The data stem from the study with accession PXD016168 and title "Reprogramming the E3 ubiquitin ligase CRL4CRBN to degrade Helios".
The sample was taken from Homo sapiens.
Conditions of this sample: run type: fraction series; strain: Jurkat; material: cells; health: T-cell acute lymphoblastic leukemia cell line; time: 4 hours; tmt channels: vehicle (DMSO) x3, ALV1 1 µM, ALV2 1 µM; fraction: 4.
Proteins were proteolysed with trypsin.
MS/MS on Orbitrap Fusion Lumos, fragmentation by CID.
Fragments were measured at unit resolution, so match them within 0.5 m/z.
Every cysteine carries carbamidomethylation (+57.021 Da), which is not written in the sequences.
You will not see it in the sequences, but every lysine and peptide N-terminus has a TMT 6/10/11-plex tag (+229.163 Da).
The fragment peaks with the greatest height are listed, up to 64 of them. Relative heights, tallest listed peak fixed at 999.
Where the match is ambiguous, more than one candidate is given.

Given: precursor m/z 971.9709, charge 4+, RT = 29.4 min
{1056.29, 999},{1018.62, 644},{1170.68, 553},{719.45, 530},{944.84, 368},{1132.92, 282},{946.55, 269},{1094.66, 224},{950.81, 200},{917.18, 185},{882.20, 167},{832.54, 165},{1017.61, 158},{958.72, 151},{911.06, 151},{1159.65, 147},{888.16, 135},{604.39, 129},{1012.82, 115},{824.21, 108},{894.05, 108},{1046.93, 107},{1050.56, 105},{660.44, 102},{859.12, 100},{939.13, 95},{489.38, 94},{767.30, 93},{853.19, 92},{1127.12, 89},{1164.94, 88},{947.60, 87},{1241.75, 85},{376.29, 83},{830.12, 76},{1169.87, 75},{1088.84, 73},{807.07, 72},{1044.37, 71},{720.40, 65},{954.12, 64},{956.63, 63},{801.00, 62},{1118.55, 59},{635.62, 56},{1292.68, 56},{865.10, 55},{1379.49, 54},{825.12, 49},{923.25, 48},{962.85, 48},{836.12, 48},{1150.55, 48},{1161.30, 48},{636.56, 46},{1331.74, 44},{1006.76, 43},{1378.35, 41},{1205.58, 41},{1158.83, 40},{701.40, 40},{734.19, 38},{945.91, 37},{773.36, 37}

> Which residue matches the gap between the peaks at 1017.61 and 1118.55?
The spacing of 100.94 matches threonine (T), whose residue mass is 101.05.

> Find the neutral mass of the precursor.
Evaluating 4 × (m/z − 1.00728) gives 3883.854 Da.

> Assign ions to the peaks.
376.29 is y1; 489.38 is y2; 604.39 is y3; 719.45 is y4; 832.54 is y5; 946.55 is y6; 1017.61 is y7; 1118.55 is y8; 1205.58 is y9; 1292.68 is y10; 956.63 is y17++; 660.44 is b9++; 1159.65 is b19++; 1018.62 is b27+++; 1056.29 is b28+++; 1094.66 is b29+++; 1170.68 is b31+++; 701.40 is y4-H2O; 1150.55 is b19-H2O++; 1331.74 is b23-H2O++; 720.40 is y4 isotope; 947.60 is y6 isotope

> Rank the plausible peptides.
EQHQHSDLDSNQTHSSGTVTSSSSTANIDDLK
Assignment confidence: 99%
Close rivals: -

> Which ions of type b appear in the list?
b9, b19, b27, b28, b29 and b31.

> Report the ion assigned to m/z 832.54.
The ion y5 gives the peak at m/z 832.54; it corresponds to the last 5 residues (IDDLK), charge 1+.

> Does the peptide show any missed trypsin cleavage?
There are none.